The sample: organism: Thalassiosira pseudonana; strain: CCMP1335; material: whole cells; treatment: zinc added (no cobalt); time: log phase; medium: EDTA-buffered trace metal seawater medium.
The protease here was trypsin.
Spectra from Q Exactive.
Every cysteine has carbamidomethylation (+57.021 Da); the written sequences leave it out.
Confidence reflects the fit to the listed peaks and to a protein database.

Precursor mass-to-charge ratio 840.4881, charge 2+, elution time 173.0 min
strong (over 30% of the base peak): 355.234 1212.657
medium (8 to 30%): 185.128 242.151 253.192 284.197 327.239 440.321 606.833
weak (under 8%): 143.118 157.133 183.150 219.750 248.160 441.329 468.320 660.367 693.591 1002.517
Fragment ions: y2 +TK 248.160, y6 660.367, y9 +NEV 1002.517, y11 +PL 1212.657, y11^2 606.833, b2 +LA 185.128, b4 +LG 355.234, b5 +I 468.320, a2 157.133, a4 327.239, a5 440.321, int. ALG 242.151, int. LGI 284.197
Best match: LALGIPLNEVQNAVTK
Confidence: 90%
Alternatives: n/a
Mods: none | Molecular formula: C75H130N20O23 | Calculated mass: 1678.9618 Da | Error: -0.1 ppm | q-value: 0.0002